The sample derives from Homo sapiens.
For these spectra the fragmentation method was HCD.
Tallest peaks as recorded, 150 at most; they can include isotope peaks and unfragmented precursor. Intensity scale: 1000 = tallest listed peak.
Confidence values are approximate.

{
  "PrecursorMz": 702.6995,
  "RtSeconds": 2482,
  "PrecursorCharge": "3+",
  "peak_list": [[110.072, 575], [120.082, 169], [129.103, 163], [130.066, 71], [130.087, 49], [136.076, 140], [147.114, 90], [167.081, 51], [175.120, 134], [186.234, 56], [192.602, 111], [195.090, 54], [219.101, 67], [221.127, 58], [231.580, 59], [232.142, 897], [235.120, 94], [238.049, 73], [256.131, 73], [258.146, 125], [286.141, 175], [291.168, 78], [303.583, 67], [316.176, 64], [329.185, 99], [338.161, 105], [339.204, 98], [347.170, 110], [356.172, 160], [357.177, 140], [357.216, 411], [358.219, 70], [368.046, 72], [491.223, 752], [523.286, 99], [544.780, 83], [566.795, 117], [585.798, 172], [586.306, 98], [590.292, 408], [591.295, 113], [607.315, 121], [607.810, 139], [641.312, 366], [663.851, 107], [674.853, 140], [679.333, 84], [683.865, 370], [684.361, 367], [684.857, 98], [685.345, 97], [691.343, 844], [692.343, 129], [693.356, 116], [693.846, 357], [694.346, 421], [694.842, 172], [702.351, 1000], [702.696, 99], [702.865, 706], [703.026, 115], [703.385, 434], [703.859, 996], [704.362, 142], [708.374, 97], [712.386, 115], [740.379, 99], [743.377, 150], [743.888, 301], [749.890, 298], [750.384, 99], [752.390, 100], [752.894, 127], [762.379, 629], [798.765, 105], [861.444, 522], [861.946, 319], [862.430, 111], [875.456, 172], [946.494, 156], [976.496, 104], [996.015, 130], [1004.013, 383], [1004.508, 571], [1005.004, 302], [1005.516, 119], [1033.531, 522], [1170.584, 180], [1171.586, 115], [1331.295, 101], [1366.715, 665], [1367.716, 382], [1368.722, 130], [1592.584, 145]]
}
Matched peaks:
110.072  Imm-H
120.082  Imm-F
175.120  y1
195.090  HG internal
232.142  y2
235.120  HP internal
258.146  TVG internal
286.141  N(deam)GI internal
329.185  ATVG internal
347.170  y3
356.172  AFH internal
357.177  N(deam)GIA internal
491.223  y5
585.798  y12²⁺
590.292  y6
591.295  y6 iso1
607.315  b12-H2O²⁺
607.810  b12-NH3²⁺
663.851  b13-H2O²⁺
674.853  y14-H2O²⁺
683.865  y14²⁺
684.361  y14²⁺ iso1
684.857  y14²⁺ iso2
691.343  y7
692.343  y7 iso1
702.696  prec³⁺
703.026  prec³⁺ iso1
708.374  b14²⁺
712.386  a7
740.379  b7
743.377  y15-H2O²⁺
743.888  y15-NH3²⁺
749.890  b15-H2O²⁺
752.390  y15²⁺
752.894  y15²⁺ iso1
762.379  y8
861.444  y17²⁺
861.946  y17²⁺ iso1
875.456  y9
946.494  y19²⁺
1004.013  y20²⁺
1004.508  y20²⁺ iso1
1005.004  y20²⁺ iso2
1033.531  y11
1170.584  y12
1171.586  y12 iso1
1366.715  y14
1367.716  y14 iso1
1368.722  y14 iso2
Leading candidate: VN(deam)GIAFHPVHGTLATVGSDGR
Confidence in the match: 99%
Next best: nothing close
Mods: deamidation on N2
Elemental formula: C92H144N28O29
Precursor mass error: +5.3 ppm
Matched intensity: 61%
Protein: mRNA export factor RAE1 (RAE1, P78406)
Protein's organism: Homo sapiens
Neutral mass: 2105.077 Da
Residues the ladder does not order: G3-I4, A5-F6, P8-V9, G11-T12, G17-S18